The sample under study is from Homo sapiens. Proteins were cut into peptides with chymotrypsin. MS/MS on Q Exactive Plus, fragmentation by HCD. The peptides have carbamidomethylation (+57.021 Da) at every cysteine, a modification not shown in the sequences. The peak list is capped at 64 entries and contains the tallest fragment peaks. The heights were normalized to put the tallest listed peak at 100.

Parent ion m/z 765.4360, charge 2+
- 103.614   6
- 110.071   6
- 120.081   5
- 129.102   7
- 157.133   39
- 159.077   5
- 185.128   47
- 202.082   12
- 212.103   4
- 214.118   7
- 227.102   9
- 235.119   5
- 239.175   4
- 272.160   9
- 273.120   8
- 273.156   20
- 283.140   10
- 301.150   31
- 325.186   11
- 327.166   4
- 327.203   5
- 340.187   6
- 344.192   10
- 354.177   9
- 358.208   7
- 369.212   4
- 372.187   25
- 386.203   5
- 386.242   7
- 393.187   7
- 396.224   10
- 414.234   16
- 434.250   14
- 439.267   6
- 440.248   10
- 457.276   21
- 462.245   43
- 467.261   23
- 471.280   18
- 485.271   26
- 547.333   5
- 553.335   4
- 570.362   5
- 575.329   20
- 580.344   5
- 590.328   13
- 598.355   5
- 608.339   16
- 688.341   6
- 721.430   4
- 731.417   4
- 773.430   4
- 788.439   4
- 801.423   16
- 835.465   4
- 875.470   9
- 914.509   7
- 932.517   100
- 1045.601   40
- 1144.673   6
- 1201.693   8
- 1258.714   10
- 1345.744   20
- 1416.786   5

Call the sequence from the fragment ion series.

The precursor is at m/z 765.4360, its charge is 2+, and its neutral mass is 1528.857 Da.

The y ladder begins at 19.018 (water plus a proton) and is read from the C-terminus:
y ion 471.280: +452.262 = an open gap
y ion 608.339: +137.059 = H
y ion 721.430: +113.091 = L/I
y ion 835.465: +114.035 = N
y ion 932.517: +97.052 = P
y ion 1045.601: +113.084 = L/I
y ion 1144.673: +99.072 = V
y ion 1201.693: +57.020 = G
y ion 1258.714: +57.021 = G
y ion 1345.744: +87.030 = S
y ion 1416.786: +71.042 = A
MH+ minus the last y ion: 113.08 = L/I

b series, reading in from the N-terminus, initial value a proton (1.007):
b2 185.128: +184.121 = a gap that fits A + L/I (order open)
b3 272.160: +87.032 = S
b ion 386.203: +114.043 = possibly N, or G + G
b ion 485.271: +99.068 = V
b ion 598.355: +113.084 = L/I

Sequence with mass gaps: LASGGVLPNLH<gap 452.262>. Mass does not tell L from I, so L stands for either.

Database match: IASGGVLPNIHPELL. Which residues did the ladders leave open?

- PELL: calculated 452.263, observed 452.262
The whole peptide comes to 1528.861 Da, against 1528.857 measured.

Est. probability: 0.99
Annotated peaks:
y(8): 932.517
b(2): 185.128
int. PNIH: 462.245
y(9): 1045.601
a(2): 157.133
int. SGGV: 301.150
b(6): 485.271
b(6)-18: 467.261
a(6): 457.276
y(13): 1345.744
y(4): 471.280
y(5): 608.339
y(5)-18: 590.328
int. SGG: 202.082
int. LPN: 325.186
y(12): 1258.714
int. PE: 227.102
b(3): 272.160
int. ASGG: 273.120
y(11): 1201.693
int. GGV: 214.118
y(8)-18: 914.509
a(5): 358.208
int. PEL: 340.187
imm. H: 110.071
y(10): 1144.673
int. PNIHPE: 688.341
b(5): 386.203
b(7)-18: 580.344
int. HP: 235.119
b(7): 598.355
a(7): 570.362
int. GGVL: 327.203
y(14): 1416.786
int. AS: 159.077
int. PN: 212.103
y(7): 835.465
y(6): 721.430